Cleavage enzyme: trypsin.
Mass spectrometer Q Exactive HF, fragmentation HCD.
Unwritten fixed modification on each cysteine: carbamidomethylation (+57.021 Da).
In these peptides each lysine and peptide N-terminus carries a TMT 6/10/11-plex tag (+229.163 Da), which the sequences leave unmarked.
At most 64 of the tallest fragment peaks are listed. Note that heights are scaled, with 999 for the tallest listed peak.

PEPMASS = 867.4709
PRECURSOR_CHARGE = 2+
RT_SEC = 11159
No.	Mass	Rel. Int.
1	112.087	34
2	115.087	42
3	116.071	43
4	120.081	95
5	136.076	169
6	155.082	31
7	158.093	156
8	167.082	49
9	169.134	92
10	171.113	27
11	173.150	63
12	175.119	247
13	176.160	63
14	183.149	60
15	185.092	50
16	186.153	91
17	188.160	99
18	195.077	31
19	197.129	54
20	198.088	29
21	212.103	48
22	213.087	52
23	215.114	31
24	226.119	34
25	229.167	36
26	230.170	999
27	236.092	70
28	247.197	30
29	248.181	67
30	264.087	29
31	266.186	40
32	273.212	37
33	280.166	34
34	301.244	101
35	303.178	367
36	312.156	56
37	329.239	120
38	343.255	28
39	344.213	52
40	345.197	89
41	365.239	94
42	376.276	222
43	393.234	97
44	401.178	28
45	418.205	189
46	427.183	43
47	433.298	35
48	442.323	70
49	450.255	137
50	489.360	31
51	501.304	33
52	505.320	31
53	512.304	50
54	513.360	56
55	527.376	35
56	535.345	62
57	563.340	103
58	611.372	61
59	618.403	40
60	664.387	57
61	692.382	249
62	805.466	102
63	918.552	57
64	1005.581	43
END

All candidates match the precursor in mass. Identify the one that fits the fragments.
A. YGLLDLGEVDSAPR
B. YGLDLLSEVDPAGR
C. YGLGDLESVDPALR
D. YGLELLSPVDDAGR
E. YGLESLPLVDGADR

The answer is YGLELLSPVDDAGR, option D.

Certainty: 99%
Peak annotations: 112.09 = immonium R-NH3 | 136.08 = immonium Y | 158.09 = y1-NH3+ | 175.12 = y1+ | 215.11 = y2-NH3+ | 230.17 = intact tag | 303.18 = y3+ | 312.16 = int PVD | 365.24 = a1+ | 393.23 = b1+ | 401.18 = y4-NH3+ | 418.21 = y4+ | 427.18 = int PVDD | 450.26 = b2+ | 535.35 = a3+ | 563.34 = b3+ | 664.39 = a4+ | 692.38 = b4+ | 805.47 = b5+ | 918.55 = b6+ | 1005.58 = b7+